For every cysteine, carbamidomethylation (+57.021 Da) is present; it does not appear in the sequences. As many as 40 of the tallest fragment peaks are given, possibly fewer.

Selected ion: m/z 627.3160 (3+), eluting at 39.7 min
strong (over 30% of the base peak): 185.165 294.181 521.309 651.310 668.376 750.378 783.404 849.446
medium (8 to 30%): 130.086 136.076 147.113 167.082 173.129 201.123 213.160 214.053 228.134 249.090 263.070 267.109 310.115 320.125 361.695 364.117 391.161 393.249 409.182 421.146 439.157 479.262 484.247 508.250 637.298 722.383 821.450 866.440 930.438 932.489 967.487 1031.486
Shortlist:
1) VIEHGDVVTM[+15.9949]DFGAVFK (confidence 99%)
Modified residues: oxidation on M10 | Theoretical neutral mass: 1878.9186 Da | Precursor error: +4.0 ppm | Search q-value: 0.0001 | From protein: Peptidase M24 (Cthe_0848, A3DDQ4) | Location: 208-224 | Protein's organism: Acetivibrio thermocellus
Fragment assignments: 130.086 y(1)-17, 147.113 y(1), 173.129 int VT-28, 185.165 a(2), 201.123 int VT, 213.160 b(2), 228.134 int GAV, 249.090 int TM[+15.9949], 263.070 int M[+15.9949]D, 267.109 int EH, 294.181 y(2), 310.115 int HGD, 320.125 int DFG, 364.117 int TM[+15.9949]D, 391.161 int DFGA, 393.249 y(3), 409.182 int HGDV, 439.157 int EHGD, 479.262 b(4), 521.309 y(5), 651.310 b(6), 668.376 y(6), 722.383 a(7), 750.378 b(7), 783.404 y(7), 821.450 a(8), 849.446 b(8), 866.440 y(8)-64, 930.438 y(8), 932.489 b(9)-18, 967.487 y(9)-64, 1031.486 y(9)

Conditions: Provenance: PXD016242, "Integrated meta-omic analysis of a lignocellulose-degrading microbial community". Experimental condition: organism: SEM1b microbial consortium (Ruminiclostridium thermocellum, Coprothermobacter proteolyticus, Methanothermobacter thermautotrophicus and others); material: cells from culture; medium: spruce cellulose medium; time: 23 h. Enzyme: trypsin. MS instrument: Q Exactive | fragmentation: HCD.